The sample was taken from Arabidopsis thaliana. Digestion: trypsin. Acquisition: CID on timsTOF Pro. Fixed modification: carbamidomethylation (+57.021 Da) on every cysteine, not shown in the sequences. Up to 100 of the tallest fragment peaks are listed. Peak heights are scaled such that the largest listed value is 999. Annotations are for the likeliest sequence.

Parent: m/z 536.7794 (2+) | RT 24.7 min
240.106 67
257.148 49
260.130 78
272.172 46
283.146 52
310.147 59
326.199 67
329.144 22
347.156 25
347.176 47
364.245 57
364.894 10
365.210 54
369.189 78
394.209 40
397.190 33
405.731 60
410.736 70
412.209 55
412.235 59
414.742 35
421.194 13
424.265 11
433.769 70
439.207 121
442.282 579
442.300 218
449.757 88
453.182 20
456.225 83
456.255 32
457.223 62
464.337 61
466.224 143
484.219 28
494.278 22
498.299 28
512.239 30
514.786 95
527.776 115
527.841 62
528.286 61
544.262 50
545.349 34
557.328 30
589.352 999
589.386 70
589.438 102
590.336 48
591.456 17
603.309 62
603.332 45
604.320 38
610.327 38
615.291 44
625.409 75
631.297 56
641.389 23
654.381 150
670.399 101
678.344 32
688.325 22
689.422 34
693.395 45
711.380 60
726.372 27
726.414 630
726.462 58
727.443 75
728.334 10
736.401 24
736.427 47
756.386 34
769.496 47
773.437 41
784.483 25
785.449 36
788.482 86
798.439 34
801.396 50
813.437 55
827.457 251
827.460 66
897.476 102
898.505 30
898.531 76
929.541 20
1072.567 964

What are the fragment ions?
272.172 is y2; 329.144 is b4-H2O; 347.156 is b4; 397.190 is SATH internal; 442.282 is y4; 449.757 is y8++; 456.225 is a5; 457.223 is ATHF internal; 484.219 is b5; 527.776 is prec-H2O++; 589.352 is y5; 631.297 is b6; 688.325 is b7; 726.414 is y6; 801.396 is b8; 827.457 is y7; 898.505 is y8; 1072.567 is prec

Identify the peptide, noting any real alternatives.
SSATHFGLPR (prob. 0.99)

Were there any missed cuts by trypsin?
None were missed.

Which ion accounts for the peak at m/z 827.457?
m/z 827.457 = y7; the last 7 residues (THFGLPR), charge 1+.

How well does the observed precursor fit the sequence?
Taking 536.7803 as the calculated m/z, the error equals -1.8 ppm.